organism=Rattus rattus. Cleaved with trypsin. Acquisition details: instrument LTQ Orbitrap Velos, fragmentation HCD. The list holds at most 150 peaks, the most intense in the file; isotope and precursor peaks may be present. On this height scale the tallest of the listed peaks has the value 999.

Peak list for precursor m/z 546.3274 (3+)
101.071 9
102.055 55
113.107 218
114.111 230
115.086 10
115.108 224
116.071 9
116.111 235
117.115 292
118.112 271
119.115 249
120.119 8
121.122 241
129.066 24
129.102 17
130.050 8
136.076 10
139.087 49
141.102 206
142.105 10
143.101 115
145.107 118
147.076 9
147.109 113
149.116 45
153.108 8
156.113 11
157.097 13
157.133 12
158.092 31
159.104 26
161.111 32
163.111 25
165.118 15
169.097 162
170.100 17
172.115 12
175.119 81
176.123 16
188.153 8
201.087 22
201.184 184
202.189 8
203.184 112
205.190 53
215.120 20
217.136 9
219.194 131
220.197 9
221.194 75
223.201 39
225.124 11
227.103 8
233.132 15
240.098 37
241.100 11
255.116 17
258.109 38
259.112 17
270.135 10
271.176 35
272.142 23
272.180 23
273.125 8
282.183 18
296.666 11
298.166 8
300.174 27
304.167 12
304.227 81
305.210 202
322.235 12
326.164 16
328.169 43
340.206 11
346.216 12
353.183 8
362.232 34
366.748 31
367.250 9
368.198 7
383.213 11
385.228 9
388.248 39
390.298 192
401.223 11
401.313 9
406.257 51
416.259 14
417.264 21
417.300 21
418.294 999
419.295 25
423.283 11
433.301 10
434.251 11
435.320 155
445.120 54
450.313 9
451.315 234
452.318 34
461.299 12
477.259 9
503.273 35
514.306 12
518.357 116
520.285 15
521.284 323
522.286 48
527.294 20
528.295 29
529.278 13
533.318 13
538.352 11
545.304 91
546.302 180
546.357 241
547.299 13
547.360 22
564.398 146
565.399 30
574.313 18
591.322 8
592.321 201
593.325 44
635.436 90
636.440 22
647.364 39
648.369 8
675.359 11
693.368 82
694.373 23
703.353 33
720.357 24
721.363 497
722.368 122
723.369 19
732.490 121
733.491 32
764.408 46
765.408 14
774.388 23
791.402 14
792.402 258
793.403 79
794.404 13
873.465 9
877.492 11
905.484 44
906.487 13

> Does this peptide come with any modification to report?
Yes, it bears an iTRAQ 8-plex tag on the N-terminus and an iTRAQ 8-plex tag on K10.

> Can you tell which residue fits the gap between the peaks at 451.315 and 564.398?
The two peaks differ by 113.083; this matches leucine or isoleucine (L/I), residue mass 113.084.

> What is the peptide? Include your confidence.
(itraq8)-TDAEALPALK(itraq8) - 0.99

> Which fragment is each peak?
[(721.363, "b4"), (521.284, "b2"), (117.115, "reporter ion"), (118.112, "reporter ion"), (792.402, "b5"), (119.115, "reporter ion"), (121.122, "reporter ion"), (116.111, "reporter ion"), (451.315, "y1"), (114.111, "reporter ion"), (115.108, "reporter ion"), (113.107, "reporter ion"), (305.210, "cleaved tag"), (592.321, "b3"), (564.398, "y2"), (722.368, "b4+i"), (732.490, "y4"), (635.436, "y3"), (693.368, "a4"), (793.403, "b5+i"), (102.055, "imm(E)"), (406.257, "b1"), (522.286, "b2+i"), (764.408, "a5"), (905.484, "b6"), (593.325, "b3+i"), (503.273, "b2-H2O"), (452.318, "y1+i"), (703.353, "b4-H2O"), (733.491, "y4+i"), (366.748, "y4²⁺"), (565.399, "y2+i"), (774.388, "b5-H2O"), (694.373, "a4+i"), (636.440, "y3+i"), (723.369, "b4+2i"), (574.313, "b3-H2O"), (282.183, "internal-ALP"), (765.408, "a5+i"), (794.404, "b5+2i"), (906.487, "b6+i"), (877.492, "a6"), (433.301, "y1-H2O"), (367.250, "y4²⁺+i"), (120.119, "reporter ion")]

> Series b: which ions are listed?
b1, b2, b3, b4, b5 and b6.

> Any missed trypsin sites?
The peptide contains none.

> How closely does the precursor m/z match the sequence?
m/z (calc) = 546.3292; error = -3.2 ppm.